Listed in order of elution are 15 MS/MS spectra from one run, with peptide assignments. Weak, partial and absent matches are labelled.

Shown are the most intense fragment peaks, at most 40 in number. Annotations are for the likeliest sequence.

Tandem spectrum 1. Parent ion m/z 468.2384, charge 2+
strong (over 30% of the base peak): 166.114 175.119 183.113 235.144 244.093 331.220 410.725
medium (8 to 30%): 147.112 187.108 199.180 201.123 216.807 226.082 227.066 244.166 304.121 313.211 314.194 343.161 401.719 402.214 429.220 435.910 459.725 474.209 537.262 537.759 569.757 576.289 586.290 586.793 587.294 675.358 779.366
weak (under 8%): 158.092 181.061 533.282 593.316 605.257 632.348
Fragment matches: {"158.09": "y1-NH3", "175.12": "y1", "226.08": "b2-H2O", "227.07": "b2-NH3", "244.09": "b2", "313.21": "y2-H2O", "314.19": "y2-NH3", "331.22": "y2", "343.16": "b3", "401.72": "y6-H2O²⁺", "402.21": "y6-NH3²⁺", "410.73": "y6²⁺", "429.22": "y3-NH3", "459.73": "precursor-NH3²⁺", "576.29": "y4-NH3", "593.32": "y4", "605.26": "b5", "675.36": "y5-NH3"}
Candidates:
1. DQVFDRR | 0.99

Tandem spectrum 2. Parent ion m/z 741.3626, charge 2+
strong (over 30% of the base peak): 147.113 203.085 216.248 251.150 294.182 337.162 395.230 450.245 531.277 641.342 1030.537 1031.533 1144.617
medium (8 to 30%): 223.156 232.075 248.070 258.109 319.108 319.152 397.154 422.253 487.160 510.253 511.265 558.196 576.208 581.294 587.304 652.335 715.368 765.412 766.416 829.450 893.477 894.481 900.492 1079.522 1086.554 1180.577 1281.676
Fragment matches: {"147.11": "y1", "203.09": "b2", "531.28": "y5", "1079.52": "y11", "1180.58": "y12"}
Candidates:
1. MAVTSSSSSIPSAEK | 0.90

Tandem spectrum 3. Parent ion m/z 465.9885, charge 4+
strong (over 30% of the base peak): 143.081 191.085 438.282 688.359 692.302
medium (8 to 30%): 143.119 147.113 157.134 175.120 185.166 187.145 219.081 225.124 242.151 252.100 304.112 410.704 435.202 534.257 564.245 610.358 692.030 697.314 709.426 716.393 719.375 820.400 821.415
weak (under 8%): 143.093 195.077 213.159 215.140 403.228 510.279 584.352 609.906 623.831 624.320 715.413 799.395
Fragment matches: {"175.12": "y1", "191.09": "a2", "219.08": "b2", "410.70": "y6²⁺", "435.20": "y3", "510.28": "y13³⁺", "564.25": "y4", "610.36": "int PGKLDV", "623.83": "y10²⁺", "692.30": "y5", "716.39": "y12²⁺", "820.40": "y6"}
Candidates:
1. SMNPGKLDVVKQEMER | 0.99

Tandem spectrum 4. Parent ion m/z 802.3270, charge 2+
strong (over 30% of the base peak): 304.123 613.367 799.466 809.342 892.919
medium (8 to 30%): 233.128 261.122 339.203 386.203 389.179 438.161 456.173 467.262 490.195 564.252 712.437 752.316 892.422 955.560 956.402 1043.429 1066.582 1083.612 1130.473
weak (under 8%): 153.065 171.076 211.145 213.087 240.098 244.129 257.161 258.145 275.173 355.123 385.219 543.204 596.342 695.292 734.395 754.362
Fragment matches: {"171.08": "a2", "355.12": "b4-H2O", "456.17": "b5-H2O", "543.20": "b6-H2O", "564.25": "y6", "695.29": "y7", "752.32": "y8", "809.34": "y9", "956.40": "y10", "1043.43": "y11", "1130.47": "y12"}
Candidates:
1. (pyro)-QSSSTSSFGGMGGGSMR | 0.90

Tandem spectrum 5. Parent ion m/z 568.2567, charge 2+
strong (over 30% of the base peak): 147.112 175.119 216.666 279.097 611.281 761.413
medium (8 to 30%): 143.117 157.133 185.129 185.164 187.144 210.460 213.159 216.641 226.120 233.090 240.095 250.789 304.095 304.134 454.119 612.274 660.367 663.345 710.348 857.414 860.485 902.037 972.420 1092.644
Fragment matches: {"175.12": "y1", "279.10": "b2", "611.28": "y5", "710.35": "y6", "857.41": "y7"}
Candidates:
1. YDFVGSYER | 0.99

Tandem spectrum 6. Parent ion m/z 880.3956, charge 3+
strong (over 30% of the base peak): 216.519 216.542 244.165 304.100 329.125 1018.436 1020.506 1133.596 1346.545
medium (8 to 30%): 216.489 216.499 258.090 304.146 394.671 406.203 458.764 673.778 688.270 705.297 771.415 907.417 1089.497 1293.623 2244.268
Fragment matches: {"258.09": "int C(cam)P", "329.13": "int PC(cam)A", "673.78": "y12²⁺", "688.27": "y6-NH3", "705.30": "y6", "907.42": "b9", "1018.44": "y9", "1020.51": "b10", "1133.60": "b11", "1293.62": "b12", "1346.55": "y12"}
Candidates:
1. ASEPHSQGLLLC(cam)PC(cam)APTDQGC(cam)GQR | 0.90

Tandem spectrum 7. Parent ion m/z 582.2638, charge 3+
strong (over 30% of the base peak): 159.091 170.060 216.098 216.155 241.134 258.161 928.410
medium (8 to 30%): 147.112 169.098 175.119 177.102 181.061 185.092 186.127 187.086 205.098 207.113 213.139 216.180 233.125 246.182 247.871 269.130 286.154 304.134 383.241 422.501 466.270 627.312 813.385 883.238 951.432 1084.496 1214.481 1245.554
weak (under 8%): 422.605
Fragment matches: {"147.11": "y1", "159.09": "imm(W)", "246.18": "y2", "258.16": "a2", "286.15": "b2", "383.24": "y3", "627.31": "y5", "813.39": "y6", "928.41": "y7", "1084.50": "y9"}
Candidates:
1. WVSQC(cam)GVDWEDHVK | 0.99

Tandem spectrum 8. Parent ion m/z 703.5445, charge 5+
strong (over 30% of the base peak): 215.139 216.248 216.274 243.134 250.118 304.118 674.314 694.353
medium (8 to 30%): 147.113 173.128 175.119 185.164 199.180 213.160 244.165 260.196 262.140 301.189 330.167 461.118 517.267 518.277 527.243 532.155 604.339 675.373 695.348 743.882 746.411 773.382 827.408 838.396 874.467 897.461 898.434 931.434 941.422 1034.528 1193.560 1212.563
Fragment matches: {"175.12": "y1", "215.14": "a2", "243.13": "b2", "330.17": "b3", "694.35": "y12²⁺", "743.88": "y13²⁺", "897.46": "y7", "898.43": "b9", "1034.53": "y8", "1212.56": "b12"}
Candidates:
1. IESSSSHVAEGQTLDLNC(cam)VVPGQAHAQVTWHR | 0.90

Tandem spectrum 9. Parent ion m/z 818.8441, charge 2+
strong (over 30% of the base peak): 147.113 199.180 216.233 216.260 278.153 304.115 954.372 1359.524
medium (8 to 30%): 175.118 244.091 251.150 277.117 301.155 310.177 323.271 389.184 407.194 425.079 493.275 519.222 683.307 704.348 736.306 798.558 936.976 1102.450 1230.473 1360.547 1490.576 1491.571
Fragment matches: {"147.11": "y1", "277.12": "int EF", "278.15": "y2", "389.18": "y3-H2O", "407.19": "y3", "519.22": "y4-NH3", "683.31": "y5", "954.37": "b8", "1230.47": "b10", "1359.52": "b11", "1490.58": "b12", "1491.57": "b12 iso1"}
Candidates:
1. RMMGSEFDFEEMK | 0.90

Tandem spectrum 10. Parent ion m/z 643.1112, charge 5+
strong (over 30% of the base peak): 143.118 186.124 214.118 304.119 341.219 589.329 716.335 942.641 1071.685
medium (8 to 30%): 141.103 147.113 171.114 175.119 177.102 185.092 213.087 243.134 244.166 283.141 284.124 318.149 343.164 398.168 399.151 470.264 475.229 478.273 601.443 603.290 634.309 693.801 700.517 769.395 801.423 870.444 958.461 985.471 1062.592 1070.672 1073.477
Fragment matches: {"147.11": "y1", "171.11": "y3²⁺", "186.12": "b3-H2O²⁺", "244.17": "y2", "283.14": "int PGQ", "284.12": "int APD", "341.22": "y3", "398.17": "int DPGQ", "399.15": "int PDAD", "478.27": "y4", "589.33": "b5", "634.31": "y11²⁺", "716.34": "int PRAEFD", "769.40": "y6", "801.42": "b7", "870.44": "y7", "985.47": "y8"}
Candidates:
1. FKLEAPDADELPRAEFDPGQDTYQHPPK | 0.90

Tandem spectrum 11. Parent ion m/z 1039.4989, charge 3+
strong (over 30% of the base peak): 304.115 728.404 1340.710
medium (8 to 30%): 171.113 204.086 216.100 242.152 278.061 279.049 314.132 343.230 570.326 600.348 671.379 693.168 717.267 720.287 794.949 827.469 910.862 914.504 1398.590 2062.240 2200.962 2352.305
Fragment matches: {"314.13": "int PTD", "600.35": "y6", "671.38": "y7", "717.27": "b6", "728.40": "y8", "827.47": "y9", "914.50": "y10", "1340.71": "y14", "1398.59": "b12"}
Candidates:
1. MDHFEGPPPNYINTYPTDLSVGAGPASLR | 0.90

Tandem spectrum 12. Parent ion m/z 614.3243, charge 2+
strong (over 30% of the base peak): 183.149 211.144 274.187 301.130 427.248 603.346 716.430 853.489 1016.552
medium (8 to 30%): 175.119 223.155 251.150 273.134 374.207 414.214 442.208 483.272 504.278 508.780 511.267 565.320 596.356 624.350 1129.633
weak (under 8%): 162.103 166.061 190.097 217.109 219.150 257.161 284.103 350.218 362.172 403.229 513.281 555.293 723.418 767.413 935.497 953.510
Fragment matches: {"219.15": "a2", "362.17": "b3", "767.41": "y6"}
Candidates:
1. VFDVIISC(cam)FK | 0.60
2. THSRDREGLR isolated at M+1 | 0.05

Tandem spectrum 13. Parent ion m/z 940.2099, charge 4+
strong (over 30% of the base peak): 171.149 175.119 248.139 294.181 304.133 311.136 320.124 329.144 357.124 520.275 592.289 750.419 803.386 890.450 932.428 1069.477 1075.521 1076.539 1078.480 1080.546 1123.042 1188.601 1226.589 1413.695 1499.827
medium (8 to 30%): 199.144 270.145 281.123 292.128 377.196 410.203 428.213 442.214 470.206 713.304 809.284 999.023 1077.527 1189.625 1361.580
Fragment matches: {"171.15": "a2", "175.12": "y1", "199.14": "b2", "377.20": "y3", "428.21": "int GLQE", "592.29": "y5", "890.45": "y8", "1069.48": "b19-NH3²⁺", "1075.52": "y10", "1188.60": "y11"}
Candidates:
1. VVPENLGLQEGTHELC(cam)YNTAC(cam)ALIGQGQLSQAMR | 0.60

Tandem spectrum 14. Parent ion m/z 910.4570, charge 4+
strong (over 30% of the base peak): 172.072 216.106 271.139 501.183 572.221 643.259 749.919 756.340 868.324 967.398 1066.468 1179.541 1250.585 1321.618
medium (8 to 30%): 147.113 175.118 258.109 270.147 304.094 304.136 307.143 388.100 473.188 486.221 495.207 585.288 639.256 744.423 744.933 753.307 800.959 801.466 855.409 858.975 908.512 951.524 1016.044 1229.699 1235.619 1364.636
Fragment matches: {"172.07": "b2", "175.12": "y1", "271.14": "b3", "744.42": "y13²⁺", "800.96": "y14²⁺", "801.47": "y14²⁺ iso1", "951.52": "y17²⁺", "1016.04": "y18²⁺", "1235.62": "b13", "1364.64": "b14"}
Candidates:
1. GNVVALVHDSGDAEDEESDVLLNGLSHQSHLILR | 0.90

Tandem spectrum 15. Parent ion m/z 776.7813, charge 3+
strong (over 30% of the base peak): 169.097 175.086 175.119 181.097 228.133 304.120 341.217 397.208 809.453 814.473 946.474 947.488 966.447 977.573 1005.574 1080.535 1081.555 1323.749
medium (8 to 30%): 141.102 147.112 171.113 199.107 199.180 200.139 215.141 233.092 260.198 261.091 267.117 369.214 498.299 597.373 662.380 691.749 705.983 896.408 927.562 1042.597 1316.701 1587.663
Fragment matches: {"147.11": "y1", "260.20": "y2", "397.21": "int PALD", "498.30": "b4", "597.37": "b5", "662.38": "y12²⁺", "809.45": "b7", "814.47": "y7", "927.56": "y8", "977.57": "a9", "1005.57": "b9", "1042.60": "y9", "1323.75": "y12"}
Candidates:
1. RLIDVPDPVPALDLGQQLQLK | 0.90

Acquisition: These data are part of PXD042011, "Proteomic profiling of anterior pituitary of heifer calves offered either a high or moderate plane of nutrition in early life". Sample organism: Bos taurus. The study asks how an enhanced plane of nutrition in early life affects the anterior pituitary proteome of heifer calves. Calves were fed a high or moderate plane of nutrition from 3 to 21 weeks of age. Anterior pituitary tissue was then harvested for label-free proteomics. The sample: material: anterior pituitary; treatment: high plane of nutrition; time: 21 weeks of age. Protease used: trypsin. Recorded with HCD fragmentation (instrument: Q Exactive HF).